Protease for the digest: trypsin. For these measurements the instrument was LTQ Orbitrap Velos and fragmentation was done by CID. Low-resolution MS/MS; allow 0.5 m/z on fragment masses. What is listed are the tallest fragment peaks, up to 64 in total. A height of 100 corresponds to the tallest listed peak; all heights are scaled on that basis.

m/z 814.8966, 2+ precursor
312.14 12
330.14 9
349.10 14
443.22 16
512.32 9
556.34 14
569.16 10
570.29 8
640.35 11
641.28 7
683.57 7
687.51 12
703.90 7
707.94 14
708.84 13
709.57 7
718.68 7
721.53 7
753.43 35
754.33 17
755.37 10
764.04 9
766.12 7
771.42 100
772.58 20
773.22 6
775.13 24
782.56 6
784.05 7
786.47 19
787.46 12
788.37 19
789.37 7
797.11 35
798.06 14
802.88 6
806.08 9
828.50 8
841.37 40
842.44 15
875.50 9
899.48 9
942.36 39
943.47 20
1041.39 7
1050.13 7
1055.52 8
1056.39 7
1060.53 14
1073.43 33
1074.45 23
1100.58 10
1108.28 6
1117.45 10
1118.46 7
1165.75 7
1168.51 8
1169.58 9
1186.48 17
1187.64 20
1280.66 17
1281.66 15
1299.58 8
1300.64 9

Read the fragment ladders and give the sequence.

At charge 2+, a precursor m/z of 814.8966 gives a neutral mass of 1627.779 Da.

y ions: C-terminus first, starting mass water plus a proton (19.018):
y 349.10: +330.08 = a gap of unknown composition
y 512.32: +163.22 = Y
y 569.16: +56.84 = G
y 640.35: +71.19 = A
y 754.33: +113.98 = N
y 841.37: +87.04 = S
y 942.36: +100.99 = T
y 1073.43: +131.07 = M
y 1186.48: +113.05 = L/I
y 1299.58: +113.10 = L/I
Subtract the last y ion from the whole peptide (MH+): 329.21 = a gap of unknown composition

Starting from a proton (1.007), the b series reads from the N-terminus:
b 330.14: +329.13 = a gap of unknown composition
b 443.22: +113.08 = L/I
b 556.34: +113.12 = L/I
b 788.37: +232.03 = perhaps C + E, or M + T (order unknown)
b 875.50: +87.13 = S
b 1060.53: +185.03 = perhaps A + N, or G + K/Q (order unknown)
b 1117.45: +56.92 = G
b 1280.66: +163.21 = Y
Difference between MH+ less water and the last b ion: 330.12 = a gap of unknown composition

Together the steps give [gap 329.13]LLMTSNAGY[gap 330.08], with each open stretch written as its mass. L = Leu or Ile.

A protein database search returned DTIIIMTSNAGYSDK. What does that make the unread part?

329.13 Da is DTI, whose residues add up to 329.159.
330.08 Da is SDK, whose residues add up to 330.154.
The peptide's calculated mass is 1627.776 Da.

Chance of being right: 99%
Explained peaks: 841.37: y8, 942.36: y9, 1073.43: y10, 1074.45: y10 iso1, 943.47: y9 iso1, 788.37: b7, 1280.66: b12, 754.33: y7, 1186.48: y11, 443.22: b4, 842.44: y8 iso1, 1281.66: b12 iso1, 556.34: b5, 1060.53: b10, 349.10: y3, 312.14: b3-H2O, 640.35: y6, 569.16: y5, 1117.45: b11, 755.37: y7 iso1, 1100.58: b11-NH3, 875.50: b8, 512.32: y4, 806.08: precursor-H2O^2, 330.14: b3, 1168.51: y11-H2O, 1055.52: y10-H2O, 1299.58: y12, 1118.46: b11 iso1, 789.37: b7 iso1